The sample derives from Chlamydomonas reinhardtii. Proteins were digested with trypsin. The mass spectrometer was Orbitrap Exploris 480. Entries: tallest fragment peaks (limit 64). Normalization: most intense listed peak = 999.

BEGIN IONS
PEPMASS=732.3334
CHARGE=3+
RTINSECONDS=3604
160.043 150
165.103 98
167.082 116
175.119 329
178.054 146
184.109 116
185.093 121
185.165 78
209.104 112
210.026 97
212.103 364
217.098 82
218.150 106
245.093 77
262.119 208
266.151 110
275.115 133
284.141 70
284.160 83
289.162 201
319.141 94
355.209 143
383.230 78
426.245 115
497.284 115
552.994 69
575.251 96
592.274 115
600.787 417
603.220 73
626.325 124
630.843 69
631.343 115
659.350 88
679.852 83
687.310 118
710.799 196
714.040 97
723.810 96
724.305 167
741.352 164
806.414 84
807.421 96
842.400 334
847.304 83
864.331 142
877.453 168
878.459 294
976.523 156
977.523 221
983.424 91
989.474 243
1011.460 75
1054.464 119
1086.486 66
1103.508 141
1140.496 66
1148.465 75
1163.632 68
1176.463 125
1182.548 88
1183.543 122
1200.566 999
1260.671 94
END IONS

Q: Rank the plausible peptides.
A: FNGSGGC[Carbamidomethyl]TTIPNFTDEAAHAK [99%]

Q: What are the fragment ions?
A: 184.109 [internal PN-CO], 209.104 [internal AH], 212.103 [internal PN], 218.150 [y2], 245.093 [b2-NH3], 262.119 [b2], 319.141 [b3], 355.209 [y3], 426.245 [y4], 497.284 [y5], 592.274 [y11-NH3^2], 600.787 [y11^2], 626.325 [y6], 741.352 [y7], 842.400 [y8], 864.331 [b9-H2O], 989.474 [y9], 1086.486 [y10-NH3], 1103.508 [y10], 1182.548 [y11-H2O], 1183.543 [y11-NH3], 1200.566 [y11]

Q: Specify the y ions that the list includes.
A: y2, y3, y4, y5, y6, y7, y8, y9, y10 and y11.

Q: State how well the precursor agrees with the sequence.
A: The expected m/z is 732.3323, making the error +1.6 ppm.

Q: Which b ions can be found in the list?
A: b2 and b3.

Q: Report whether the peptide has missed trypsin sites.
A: Zero missed sites.